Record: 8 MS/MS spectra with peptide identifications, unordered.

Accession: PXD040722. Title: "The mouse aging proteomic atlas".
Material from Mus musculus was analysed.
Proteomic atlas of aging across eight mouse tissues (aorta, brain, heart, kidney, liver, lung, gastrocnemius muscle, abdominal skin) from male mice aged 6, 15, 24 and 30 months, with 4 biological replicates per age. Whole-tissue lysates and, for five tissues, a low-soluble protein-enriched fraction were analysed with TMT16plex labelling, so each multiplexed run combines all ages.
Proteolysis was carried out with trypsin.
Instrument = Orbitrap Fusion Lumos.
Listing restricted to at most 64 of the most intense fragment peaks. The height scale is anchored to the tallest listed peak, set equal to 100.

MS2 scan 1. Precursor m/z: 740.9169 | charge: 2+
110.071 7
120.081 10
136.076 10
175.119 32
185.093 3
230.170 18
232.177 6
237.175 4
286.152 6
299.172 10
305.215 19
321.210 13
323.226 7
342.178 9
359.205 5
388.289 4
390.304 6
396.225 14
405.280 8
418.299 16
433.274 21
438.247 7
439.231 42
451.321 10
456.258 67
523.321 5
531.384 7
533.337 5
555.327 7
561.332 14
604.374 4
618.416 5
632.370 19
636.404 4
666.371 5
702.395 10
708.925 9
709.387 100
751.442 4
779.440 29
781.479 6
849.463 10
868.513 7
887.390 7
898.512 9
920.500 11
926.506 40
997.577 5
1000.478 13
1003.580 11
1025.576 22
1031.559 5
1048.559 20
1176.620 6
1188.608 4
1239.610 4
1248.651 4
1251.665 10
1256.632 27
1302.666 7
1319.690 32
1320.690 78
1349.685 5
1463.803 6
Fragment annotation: {"y4": 456.258, "y4-NH3": 439.231, "b5": 926.506, "y1": 175.119, "b4": 779.440, "b6": 1025.576, "b1": 433.274, "y9": 1048.559, "tag ion": 305.215, "b3": 632.370, "b2": 561.332, "y8": 920.500, "imm(F)": 120.081, "y7": 849.463, "y6": 702.395, "y3-NH3": 342.178, "a5": 898.512, "a1": 405.280, "y5": 555.327, "y4-H2O": 438.247, "a6": 997.577, "a2": 533.337, "y3": 359.205, "a4": 751.442, "a3": 604.374, "internal PS": 185.093}
Sequence: [+304.2071]-QQAFFVPPSR - 99%

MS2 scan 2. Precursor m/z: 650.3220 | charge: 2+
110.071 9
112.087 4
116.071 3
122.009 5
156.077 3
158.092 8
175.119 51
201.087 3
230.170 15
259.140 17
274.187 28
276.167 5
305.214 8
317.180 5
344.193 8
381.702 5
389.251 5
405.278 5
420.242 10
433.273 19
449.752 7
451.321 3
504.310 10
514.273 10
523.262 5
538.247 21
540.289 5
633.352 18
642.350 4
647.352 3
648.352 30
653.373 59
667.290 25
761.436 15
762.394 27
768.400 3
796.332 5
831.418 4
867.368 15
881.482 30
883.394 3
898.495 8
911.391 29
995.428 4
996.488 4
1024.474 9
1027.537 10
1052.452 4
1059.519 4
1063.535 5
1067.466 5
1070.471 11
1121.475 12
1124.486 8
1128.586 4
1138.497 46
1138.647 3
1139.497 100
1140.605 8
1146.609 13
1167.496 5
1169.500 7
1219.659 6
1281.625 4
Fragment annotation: {"y1": 175.119, "b5": 911.391, "b4": 762.394, "y5": 667.290, "y4": 538.247, "b1": 433.273, "b3": 633.352, "y2-NH3": 259.140, "y7": 867.368, "b2": 504.310, "b6": 1024.474, "tag ion": 305.214, "y1-NH3": 158.092, "y6": 796.332, "y2": 276.167, "y3": 389.251, "a1": 405.278, "imm(R-NH3)": 112.087, "a5": 883.394}
Sequence: [+304.2071]-QAEEC[+45.9877]ITR - 90%

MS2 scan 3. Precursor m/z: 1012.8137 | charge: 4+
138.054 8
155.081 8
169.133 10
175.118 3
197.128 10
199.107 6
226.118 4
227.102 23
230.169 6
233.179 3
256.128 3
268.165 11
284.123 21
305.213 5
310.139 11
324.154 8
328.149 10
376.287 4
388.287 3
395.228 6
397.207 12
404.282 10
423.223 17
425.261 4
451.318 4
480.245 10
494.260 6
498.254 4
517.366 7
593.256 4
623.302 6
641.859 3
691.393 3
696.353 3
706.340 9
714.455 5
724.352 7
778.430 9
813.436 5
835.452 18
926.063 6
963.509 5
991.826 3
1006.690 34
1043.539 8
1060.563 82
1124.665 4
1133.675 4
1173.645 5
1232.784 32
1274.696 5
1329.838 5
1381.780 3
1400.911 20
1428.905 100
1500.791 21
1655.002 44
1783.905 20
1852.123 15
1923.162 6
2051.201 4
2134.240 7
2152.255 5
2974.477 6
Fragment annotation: {"b8": 1428.905, "y10": 1060.563, "b10": 1655.002, "b4": 1006.690, "b6": 1232.784, "internal PE": 227.102, "y14": 1500.791, "internal PGE": 284.123, "y17": 1783.905, "a8": 1400.911, "y8": 835.452, "internal PEPV": 423.223, "internal EPVA": 397.207, "internal PET-H2O": 310.139, "internal PVA": 268.165, "internal PV-CO": 169.133, "b1": 404.282, "internal PV": 197.128, "internal PET": 328.149, "y7": 778.430, "internal PEP": 324.154, "internal PG": 155.081, "y10-NH3": 1043.539, "b15-H2O": 2134.240, "b2": 517.366, "internal PEPVAE": 623.302, "b12(2+)": 926.063, "internal PE-CO": 199.107, "internal PEPVA": 494.260, "y12": 1274.696, "b7": 1329.838, "tag ion": 305.213, "y11": 1173.645, "y9": 963.509, "b15": 2152.255, "b14": 2051.201, "a1": 376.287, "internal PQ": 226.118, "internal PVAET": 498.254, "b16-NH3(2+)": 1124.665, "y3": 425.261, "y1": 175.118}
Sequence: [+304.2071]-VLGK[+304.2071]PEPVPEPVAETLPGEPETLPQGPANAHLR - 99%

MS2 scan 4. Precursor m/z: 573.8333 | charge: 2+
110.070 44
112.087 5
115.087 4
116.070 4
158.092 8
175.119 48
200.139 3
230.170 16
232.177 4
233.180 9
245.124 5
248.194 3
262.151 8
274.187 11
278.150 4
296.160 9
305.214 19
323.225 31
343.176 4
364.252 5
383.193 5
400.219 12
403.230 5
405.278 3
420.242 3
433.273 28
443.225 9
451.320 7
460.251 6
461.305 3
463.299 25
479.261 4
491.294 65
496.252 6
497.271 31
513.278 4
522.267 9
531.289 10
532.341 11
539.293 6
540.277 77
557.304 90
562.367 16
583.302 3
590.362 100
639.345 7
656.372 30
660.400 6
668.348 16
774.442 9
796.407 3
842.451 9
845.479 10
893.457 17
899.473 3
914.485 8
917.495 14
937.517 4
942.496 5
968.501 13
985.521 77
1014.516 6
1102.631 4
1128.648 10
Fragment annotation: {"b2": 590.362, "y5": 557.304, "y5-NH3": 540.277, "b1": 491.294, "y1": 175.119, "y6": 656.372, "a1": 463.299, "tag ion": 305.214, "a2": 562.367, "y4-NH3": 443.225, "internal PPT": 296.160, "y1-NH3": 158.092, "y2": 262.151, "y6-NH3": 639.345, "y5-H2O": 539.293, "y4": 460.251, "imm(R-NH3)": 112.087, "internal PPTS": 383.193, "y2-NH3": 245.124, "internal PPT-H2O": 278.150}
Sequence: [+304.2071]-WVPPTSR - 99%

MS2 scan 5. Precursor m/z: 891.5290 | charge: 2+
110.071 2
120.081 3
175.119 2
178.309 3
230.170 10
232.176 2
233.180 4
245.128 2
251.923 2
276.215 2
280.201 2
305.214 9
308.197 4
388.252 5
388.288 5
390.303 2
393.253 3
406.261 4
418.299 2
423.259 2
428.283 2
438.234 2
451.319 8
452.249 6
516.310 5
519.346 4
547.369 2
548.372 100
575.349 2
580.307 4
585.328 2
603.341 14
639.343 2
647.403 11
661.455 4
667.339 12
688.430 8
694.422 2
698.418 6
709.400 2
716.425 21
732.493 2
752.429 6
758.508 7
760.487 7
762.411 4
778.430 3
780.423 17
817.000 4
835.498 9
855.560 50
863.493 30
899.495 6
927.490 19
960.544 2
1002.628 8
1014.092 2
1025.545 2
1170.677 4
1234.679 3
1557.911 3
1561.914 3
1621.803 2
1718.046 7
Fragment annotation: {"y2": 548.372, "y5": 855.560, "b5-CH4SO": 863.493, "b4-CH4SO": 716.425, "b5": 927.490, "b4": 780.423, "b3-CH4SO": 603.341, "b3": 667.339, "tag ion": 305.214, "y1": 451.319, "y6": 1002.628, "y4": 758.508, "a4": 752.429, "a5": 899.495, "b1": 452.249, "b2-CH4SO": 516.310, "b2": 580.307, "b8-CH4SO": 1170.677, "y3": 661.455, "b4-H2O": 762.411, "internal PPI": 308.197, "imm(F)": 120.081, "b8": 1234.679, "y5(2+)": 428.283, "a3": 639.343, "b6-CH4SO": 960.544, "internal FP": 245.128}
Sequence: [+304.2071]-M[+15.9949]QSIFPPIPK[+304.2071] - 99%

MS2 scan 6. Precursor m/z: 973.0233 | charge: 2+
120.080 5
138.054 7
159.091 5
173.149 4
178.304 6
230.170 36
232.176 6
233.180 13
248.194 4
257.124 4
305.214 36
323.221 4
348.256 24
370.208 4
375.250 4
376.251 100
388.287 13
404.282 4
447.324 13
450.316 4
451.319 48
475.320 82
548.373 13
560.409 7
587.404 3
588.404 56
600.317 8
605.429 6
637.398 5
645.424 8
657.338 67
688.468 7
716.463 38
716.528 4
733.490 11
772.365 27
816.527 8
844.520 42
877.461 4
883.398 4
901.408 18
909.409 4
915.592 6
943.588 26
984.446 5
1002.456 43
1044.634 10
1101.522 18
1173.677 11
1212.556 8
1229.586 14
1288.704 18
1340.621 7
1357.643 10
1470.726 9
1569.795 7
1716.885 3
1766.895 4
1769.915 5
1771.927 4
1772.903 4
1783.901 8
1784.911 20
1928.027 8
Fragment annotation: {"b1": 376.251, "b2": 475.320, "y3": 657.338, "b3": 588.404, "y1": 451.319, "y6": 1002.456, "b5": 844.520, "b4": 716.463, "tag ion": 305.214, "y4": 772.365, "b6": 943.588, "a1": 348.256, "y7": 1101.522, "y5": 901.408, "b9": 1288.704, "y8": 1229.586, "a2": 447.324, "b8": 1173.677, "y9": 1357.643, "b7": 1044.634, "y10": 1470.726, "a5": 816.527, "y2": 600.317, "y8-NH3": 1212.556, "y9-NH3": 1340.621, "y11": 1569.795, "a4": 688.468, "a3": 560.409, "a6": 915.592, "y6-H2O": 984.446, "internal LQQ": 370.208, "y5-H2O": 883.398, "internal QQ": 257.124}
Sequence: [+304.2071]-AVLQQVTEDGC[+45.9877]K[+304.2071] - 90%

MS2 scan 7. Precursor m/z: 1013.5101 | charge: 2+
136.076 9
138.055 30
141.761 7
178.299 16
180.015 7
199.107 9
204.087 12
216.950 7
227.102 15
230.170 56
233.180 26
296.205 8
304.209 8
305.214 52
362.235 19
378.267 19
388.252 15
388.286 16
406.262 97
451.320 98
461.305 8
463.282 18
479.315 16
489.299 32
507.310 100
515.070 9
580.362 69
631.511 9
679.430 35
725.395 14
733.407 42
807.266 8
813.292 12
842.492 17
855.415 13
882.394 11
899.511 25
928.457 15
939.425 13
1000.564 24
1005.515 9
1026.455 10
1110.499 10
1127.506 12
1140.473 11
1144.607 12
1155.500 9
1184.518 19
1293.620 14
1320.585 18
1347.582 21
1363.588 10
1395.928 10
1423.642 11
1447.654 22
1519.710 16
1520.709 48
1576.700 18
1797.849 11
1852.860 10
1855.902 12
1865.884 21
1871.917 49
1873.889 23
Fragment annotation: {"b2": 507.310, "y1": 451.320, "b1": 406.262, "y2": 580.362, "tag ion": 305.214, "b4": 733.407, "y3": 679.430, "b2-H2O": 489.299, "y5": 899.511, "y6": 1000.564, "b10": 1347.582, "a1": 378.267, "b9": 1184.518, "y4": 842.492, "y11": 1519.710, "a2": 479.315, "internal PE": 227.102, "y9": 1293.620, "b6": 939.425, "b8": 1127.506, "y8": 1144.607, "b5": 882.394, "b7": 1026.455, "internal TP": 199.107, "imm(Y)": 136.076}
Sequence: [+304.2071]-TTPEC[+45.9877]GSTGYVEK[+304.2071] - 90%

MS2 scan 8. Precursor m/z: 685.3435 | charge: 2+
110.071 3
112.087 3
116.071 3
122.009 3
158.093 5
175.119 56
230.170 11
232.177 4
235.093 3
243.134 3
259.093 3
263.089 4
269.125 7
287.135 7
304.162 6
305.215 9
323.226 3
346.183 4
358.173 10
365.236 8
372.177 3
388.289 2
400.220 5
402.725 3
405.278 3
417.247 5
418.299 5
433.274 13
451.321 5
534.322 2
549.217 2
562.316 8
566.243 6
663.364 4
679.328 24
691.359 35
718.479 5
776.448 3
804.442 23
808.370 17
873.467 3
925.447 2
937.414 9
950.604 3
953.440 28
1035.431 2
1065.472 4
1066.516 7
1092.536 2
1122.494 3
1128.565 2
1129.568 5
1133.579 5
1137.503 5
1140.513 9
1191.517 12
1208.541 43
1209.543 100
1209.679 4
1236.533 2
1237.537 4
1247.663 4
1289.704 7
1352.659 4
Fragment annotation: {"y1": 175.119, "b3": 691.359, "b5": 953.440, "y5": 679.328, "b4": 804.442, "y6": 808.370, "b1": 433.274, "tag ion": 305.215, "y7": 937.414, "b2": 562.316, "y2-NH3": 287.135, "b6": 1066.516, "y4": 566.243, "y2": 304.162, "y1-NH3": 158.093, "y3-NH3": 400.220, "y3": 417.247, "internal LC[+45.9877]": 263.089, "a3": 663.364, "imm(R-NH3)": 112.087, "internal LC[+45.9877]-CO": 235.093, "a1": 405.278, "internal EL": 243.134, "a4": 776.448, "internal EE": 259.093, "internal EEL": 372.177, "y4-NH3": 549.217, "a2": 534.322, "a5": 925.447}
Sequence: [+304.2071]-QEELC[+45.9877]LER - 90%